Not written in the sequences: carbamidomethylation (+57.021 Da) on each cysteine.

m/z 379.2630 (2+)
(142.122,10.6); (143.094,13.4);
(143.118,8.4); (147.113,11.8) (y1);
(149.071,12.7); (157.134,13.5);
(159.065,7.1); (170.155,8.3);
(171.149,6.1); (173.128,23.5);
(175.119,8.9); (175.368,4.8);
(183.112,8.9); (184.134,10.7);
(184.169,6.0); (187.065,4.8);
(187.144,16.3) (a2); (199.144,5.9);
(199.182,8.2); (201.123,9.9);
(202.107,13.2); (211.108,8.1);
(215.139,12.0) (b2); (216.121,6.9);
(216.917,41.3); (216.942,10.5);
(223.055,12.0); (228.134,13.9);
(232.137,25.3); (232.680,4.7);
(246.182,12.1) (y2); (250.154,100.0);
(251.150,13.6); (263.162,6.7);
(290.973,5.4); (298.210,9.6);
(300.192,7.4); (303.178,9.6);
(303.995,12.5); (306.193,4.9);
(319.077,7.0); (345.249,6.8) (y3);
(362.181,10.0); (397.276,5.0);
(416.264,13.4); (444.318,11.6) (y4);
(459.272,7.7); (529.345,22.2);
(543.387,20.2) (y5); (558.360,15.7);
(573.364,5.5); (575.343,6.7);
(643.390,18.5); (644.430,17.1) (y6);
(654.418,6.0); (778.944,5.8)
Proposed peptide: LTVVVVK
Estimated confidence: near certain
Other possibilities: nothing close
Matched intensity: 15%
Cleavages seen: 6 of 6
Protein's organism: Bos taurus
Measured neutral mass: 756.511 Da
Order taken from the database: none

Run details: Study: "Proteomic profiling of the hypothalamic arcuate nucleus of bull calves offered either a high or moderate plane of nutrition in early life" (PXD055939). Species sampled: Bos taurus. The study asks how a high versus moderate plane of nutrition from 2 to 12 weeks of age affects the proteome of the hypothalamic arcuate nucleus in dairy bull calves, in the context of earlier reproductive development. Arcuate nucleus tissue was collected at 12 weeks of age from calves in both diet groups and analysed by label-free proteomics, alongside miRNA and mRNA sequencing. The sample: material: hypothalamic arcuate nucleus. The peptides result from digestion with trypsin. Fragment spectra were generated by HCD and measured on Q Exactive HF.